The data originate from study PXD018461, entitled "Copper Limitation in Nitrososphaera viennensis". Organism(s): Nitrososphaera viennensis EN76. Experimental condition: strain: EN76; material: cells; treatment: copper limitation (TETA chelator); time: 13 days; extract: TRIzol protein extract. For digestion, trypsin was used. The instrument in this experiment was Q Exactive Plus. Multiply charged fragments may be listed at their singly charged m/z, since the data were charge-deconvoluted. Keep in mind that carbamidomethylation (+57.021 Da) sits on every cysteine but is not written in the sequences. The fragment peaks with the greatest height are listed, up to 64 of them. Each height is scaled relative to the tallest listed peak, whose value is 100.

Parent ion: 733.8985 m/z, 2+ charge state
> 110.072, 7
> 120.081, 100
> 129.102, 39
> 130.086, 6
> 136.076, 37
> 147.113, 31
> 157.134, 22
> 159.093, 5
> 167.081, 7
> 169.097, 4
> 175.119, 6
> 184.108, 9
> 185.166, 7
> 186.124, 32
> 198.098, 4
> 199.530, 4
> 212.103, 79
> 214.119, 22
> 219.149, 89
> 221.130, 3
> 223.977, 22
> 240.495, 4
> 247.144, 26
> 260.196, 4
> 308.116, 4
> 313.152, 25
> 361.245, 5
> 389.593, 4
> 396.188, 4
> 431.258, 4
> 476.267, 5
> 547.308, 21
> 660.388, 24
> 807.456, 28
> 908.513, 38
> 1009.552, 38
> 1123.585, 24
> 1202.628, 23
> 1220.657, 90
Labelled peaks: y_1 +K = 147.113; y_2 +I = 260.196; y_3 +T = 361.245; y_4 +D = 476.267; y_5 +A = 547.308; y_6 +L = 660.388; y_7 +F = 807.456; y_8 +T = 908.513; y_9 +T = 1009.552; y_10 +N = 1123.585; y_11 +P = 1220.657; b_2 +FV = 247.144; y_1-H2O = 129.102; y_1-NH3 = 130.086; y_11-H2O = 1202.628; a_2 = 219.149; int(PN-CO) = 184.108; int(PN) = 212.103; int(PNT) = 313.152; F immonium = 120.081
Likeliest peptide: FVPNTTFLADTIK (prob. 99%)
PTMs: none | Molecular formula: C69H107N15O20 | Calculated mass: 1465.7817 Da | Precursor mass error: +0.5 ppm | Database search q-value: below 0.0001 | Protein match: Ribulose-phosphate 3-epimerase protein with N-terminal transketolase domain (tktA, A0A060HR90) | Protein positions: 345-357 | Organism: Nitrososphaera viennensis | Observed mass: 1465.782 Da